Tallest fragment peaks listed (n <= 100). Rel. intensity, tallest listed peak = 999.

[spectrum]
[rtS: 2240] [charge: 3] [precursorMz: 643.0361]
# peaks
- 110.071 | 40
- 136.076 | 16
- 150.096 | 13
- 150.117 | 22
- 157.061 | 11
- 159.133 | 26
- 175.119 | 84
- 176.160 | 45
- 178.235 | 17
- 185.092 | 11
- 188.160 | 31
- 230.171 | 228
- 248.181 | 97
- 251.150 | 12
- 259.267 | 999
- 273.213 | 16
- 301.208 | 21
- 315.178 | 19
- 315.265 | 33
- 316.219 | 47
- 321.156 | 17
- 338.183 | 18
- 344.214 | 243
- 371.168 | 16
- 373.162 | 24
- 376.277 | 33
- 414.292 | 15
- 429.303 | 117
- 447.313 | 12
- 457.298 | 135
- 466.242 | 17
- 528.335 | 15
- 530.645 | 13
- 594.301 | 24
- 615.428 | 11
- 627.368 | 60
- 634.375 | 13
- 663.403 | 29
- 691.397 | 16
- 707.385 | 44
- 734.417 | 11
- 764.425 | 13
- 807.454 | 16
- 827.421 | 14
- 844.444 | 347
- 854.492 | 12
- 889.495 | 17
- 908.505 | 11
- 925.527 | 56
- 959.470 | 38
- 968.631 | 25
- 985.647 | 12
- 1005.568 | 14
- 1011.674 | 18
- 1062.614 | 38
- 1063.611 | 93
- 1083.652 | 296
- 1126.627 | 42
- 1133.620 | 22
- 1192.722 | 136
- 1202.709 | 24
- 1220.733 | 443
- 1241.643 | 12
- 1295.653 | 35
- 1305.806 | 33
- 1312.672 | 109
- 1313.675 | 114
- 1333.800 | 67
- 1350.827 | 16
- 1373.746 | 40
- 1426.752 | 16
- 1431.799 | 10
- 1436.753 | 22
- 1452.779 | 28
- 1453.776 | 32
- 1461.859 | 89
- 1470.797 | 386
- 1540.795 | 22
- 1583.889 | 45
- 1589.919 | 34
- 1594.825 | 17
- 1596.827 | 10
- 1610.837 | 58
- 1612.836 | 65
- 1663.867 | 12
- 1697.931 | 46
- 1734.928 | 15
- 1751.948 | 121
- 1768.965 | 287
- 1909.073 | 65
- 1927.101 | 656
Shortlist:
#1 [TMT6plex]-NIPGK[TMT6plex]N[Deamidated]HLQQYR	0.99
Chemical formula: C80[13C]8H141N23[15N]2O23 | Theoretical neutral mass: 1926.0841 Da | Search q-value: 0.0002 | Protein's organism: Bacillus subtilis | Neutral mass: 1926.086 Da
Explained peaks: y(1) at 175.119; y(2) at 338.183; y(3) at 466.242; y(4) at 594.301; y(5) at 707.385; y(6) at 844.444; y(7) at 959.470; y(9) at 1373.746; y(10) at 1470.797; y(11) at 1583.889; b(1) at 344.214; b(2) at 457.298; b(5) at 968.631; b(6) at 1083.652; b(8) at 1333.800; b(9) at 1461.859; b(10) at 1589.919; y(2)-NH3 at 321.156; y(6)-NH3 at 827.421; y(10)-NH3 at 1453.776; b(7)-H2O at 1202.709; a(1) at 316.219; a(2) at 429.303; a(8) at 1305.806; prec at 1927.101; internal PGK[TMT6plex]N[Deamidated] at 627.368; internal PGK[TMT6plex]N[Deamidated]H at 764.425; immonium H at 110.071; immonium Y at 136.076; intact tag at 230.171

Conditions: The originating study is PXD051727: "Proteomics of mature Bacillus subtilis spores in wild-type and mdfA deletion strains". The analysed material came from Bacillus subtilis PY79. Experimental condition: strain: PY79; material: mature spores; extract: high pH reversed-phase peptide fraction; fraction: 6. Proteolytic enzyme: trypsin. The experiment used Orbitrap Fusion as its mass spectrometer.